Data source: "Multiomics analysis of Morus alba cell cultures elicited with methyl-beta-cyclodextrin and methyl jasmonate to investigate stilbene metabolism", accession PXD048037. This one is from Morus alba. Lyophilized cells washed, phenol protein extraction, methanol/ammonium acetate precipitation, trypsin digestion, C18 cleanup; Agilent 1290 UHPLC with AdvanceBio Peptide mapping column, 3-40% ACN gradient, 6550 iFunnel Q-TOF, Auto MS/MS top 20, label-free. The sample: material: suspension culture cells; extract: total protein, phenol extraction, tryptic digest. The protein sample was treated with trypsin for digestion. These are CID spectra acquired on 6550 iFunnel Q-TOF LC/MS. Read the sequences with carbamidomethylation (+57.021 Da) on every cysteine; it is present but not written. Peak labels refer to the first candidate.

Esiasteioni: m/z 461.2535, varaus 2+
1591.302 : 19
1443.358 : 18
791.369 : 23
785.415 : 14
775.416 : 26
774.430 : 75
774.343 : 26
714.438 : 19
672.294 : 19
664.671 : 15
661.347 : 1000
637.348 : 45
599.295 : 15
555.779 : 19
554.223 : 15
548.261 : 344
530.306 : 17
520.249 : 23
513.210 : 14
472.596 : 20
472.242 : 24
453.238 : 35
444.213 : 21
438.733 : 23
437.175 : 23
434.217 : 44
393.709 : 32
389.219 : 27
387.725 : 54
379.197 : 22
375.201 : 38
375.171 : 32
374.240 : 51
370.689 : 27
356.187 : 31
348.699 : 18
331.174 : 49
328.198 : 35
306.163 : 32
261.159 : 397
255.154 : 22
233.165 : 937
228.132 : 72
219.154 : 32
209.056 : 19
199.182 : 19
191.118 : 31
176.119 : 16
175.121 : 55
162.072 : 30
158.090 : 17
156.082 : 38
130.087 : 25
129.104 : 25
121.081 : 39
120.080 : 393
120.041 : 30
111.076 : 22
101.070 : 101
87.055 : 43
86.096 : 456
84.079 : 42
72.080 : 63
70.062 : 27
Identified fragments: imm L/I = 86.096, imm N = 87.055, imm Q = 101.070, imm F = 120.080, imm F isotope = 121.081, y1-NH3 = 158.090, y1 = 175.121, int(LN) = 228.132, a2 = 233.165, b2 = 261.159, y2 = 306.163, y5^2+ = 331.174, b3 = 374.240, y6^2+ = 387.725, y3 = 434.217, y4 = 548.261, y5 = 661.347, y6 = 774.430
Peptide call: FILNQMR, very strong, 99%
Mods: none | Chemical formula: C41H68N12O10S | Precursor mass error: +2.4 ppm | Intensity explained: 78% | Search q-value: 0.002 | Precursor neutral mass: 920.492 Da | Specificity: one end was not made by the enzyme